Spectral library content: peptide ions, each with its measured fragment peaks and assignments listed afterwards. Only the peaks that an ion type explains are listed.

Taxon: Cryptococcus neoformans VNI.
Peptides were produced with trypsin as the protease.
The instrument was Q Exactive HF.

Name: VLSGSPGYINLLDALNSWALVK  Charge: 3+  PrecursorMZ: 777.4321
70.07 ... 51 "imm P", 72.08 ... 216 "imm V", 84.08 ... 27 "imm K-17"
86.10 ... 1000 "imm L/I", 129.10 ... 29 "y1-18", 130.09 ... 50 "y1-17"
136.08 ... 31 "imm Y", 147.11 ... 206 "y1", 159.09 ... 36 "imm W"
173.13 ... 68 "internal LS-28", 185.16 ... 237 "a2", 200.14 ... 28 "internal IN-28"
201.12 ... 49 "internal LS", 213.16 ... 198 "b2", 228.13 ... 143 "internal IN"
229.12 ... 32 "internal LD", 246.18 ... 88 "y2", 300.15 ... 38 "internal LDA"
300.19 ... 27 "b3", 341.22 ... 25 "internal INL", 359.26 ... 67 "y3"
416.25 ... 33 "a5", 426.24 ... 54 "b5-18", 430.30 ... 37 "y4"
444.24 ... 92 "b5", 456.24 ... 30 "internal NLLD", 545.27 ... 26 "internal PGYIN"
616.38 ... 25 "y5", 703.42 ... 50 "y6", 761.38 ... 31 "b8"
817.46 ... 66 "y7"
Estimated confidence: secure

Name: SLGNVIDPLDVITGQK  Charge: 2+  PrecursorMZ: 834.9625
72.08 ... 112 "imm V", 86.10 ... 233 "imm L/I", 147.11 ... 152 "y1"
172.07 ... 190 "internal GN", 173.13 ... 295 "a2", 186.12 ... 98 "internal NV-28"
201.12 ... 434 "b2", 214.12 ... 72 "internal NV", 258.14 ... 93 "b3"
271.14 ... 309 "internal GNV", 332.19 ... 120 "y3", 344.19 ... 65 "a4"
354.18 ... 118 "b4-18", 355.16 ... 127 "b4-17", 372.19 ... 519 "b4"
384.22 ... 124 "internal LGNV", 433.24 ... 308 "y4", 443.26 ... 401 "a5"
453.25 ... 334 "b5-18", 454.23 ... 627 "b5-17", 471.26 ... 1000 "b5"
546.32 ... 142 "y5", 566.33 ... 129 "b6-18", 567.31 ... 160 "b6-17"
584.34 ... 223 "b6", 699.37 ... 151 "b7"
Estimated confidence: secure

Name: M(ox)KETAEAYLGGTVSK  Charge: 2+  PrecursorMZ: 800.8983
84.08 ... 132 "imm K-17", 86.10 ... 88 "imm L/I", 129.10 ... 317 "y1-18"
147.11 ... 226 "y1", 212.14 ... 439 "b2-64", 234.14 ... 485 "y2"
276.14 ... 1000 "b2", 333.21 ... 129 "y3", 387.17 ... 94 "b3-18"
405.18 ... 796 "b3", 442.23 ... 147 "b4-64", 491.28 ... 97 "y5"
506.23 ... 181 "b4", 548.30 ... 494 "y6", 577.26 ... 240 "b5"
661.39 ... 167 "y7", 706.31 ... 112 "b6", 768.90 ... 213 "precursor-64(2+)"
777.35 ... 98 "b7", 791.89 ... 126 "precursor-18(2+)", 824.45 ... 174 "y8"
Estimated confidence: secure

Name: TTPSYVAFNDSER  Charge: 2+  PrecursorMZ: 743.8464
60.04 ... 87 "imm S", 70.07 ... 666 "imm P", 72.08 ... 70 "imm V"
87.06 ... 317 "imm N", 120.08 ... 116 "imm F", 136.08 ... 125 "imm Y"
175.11 ... 610 "a2", 175.12 ... 112 "y1", 185.09 ... 418 "b2-18"
202.08 ... 90 "internal ND-28", 203.10 ... 533 "b2", 230.08 ... 229 "internal ND"
330.14 ... 275 "internal PSY-18", 348.15 ... 405 "internal PSY", 391.19 ... 233 "y3"
447.22 ... 347 "internal PSYV", 464.18 ... 341 "internal FNDS", 506.22 ... 116 "y4"
518.26 ... 130 "internal PSYVA", 532.24 ... 115 "b5-18", 620.26 ... 226 "y5"
642.79 ... 1000 "y11(2+)", 767.33 ... 234 "y6", 838.36 ... 276 "y7"
Estimated confidence: secure